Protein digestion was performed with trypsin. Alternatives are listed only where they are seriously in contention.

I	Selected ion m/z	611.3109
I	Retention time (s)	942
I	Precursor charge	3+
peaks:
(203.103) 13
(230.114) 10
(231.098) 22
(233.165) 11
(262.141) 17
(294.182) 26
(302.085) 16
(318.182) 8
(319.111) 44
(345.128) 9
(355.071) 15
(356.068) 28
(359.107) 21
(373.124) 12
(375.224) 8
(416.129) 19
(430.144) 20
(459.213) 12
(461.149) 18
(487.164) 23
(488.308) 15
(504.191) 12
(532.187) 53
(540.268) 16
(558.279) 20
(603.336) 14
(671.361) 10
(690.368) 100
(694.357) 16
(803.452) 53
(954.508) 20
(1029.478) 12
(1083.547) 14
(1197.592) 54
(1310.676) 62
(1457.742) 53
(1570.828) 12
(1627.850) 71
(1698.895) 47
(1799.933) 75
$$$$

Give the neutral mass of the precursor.
By the relation M = (m/z − 1.00728) × 3, M is 1830.911 Da.

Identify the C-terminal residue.
K, lysine.

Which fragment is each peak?
690.368 [y6] | 803.452 [y7] | 231.098 [b2] | 558.279 [b5] | 262.141 [y2] | 540.268 [b5-H2O] | 488.308 [y4] | 603.336 [y5] | 203.103 [a2] | 459.213 [b4] | 1029.478 [b9] | 671.361 [b6] | 375.224 [y3]

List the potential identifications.
TEIDVLDNELSDLLDK
ID confidence: 99%

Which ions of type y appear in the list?
y2, y3, y4, y5, y6 and y7.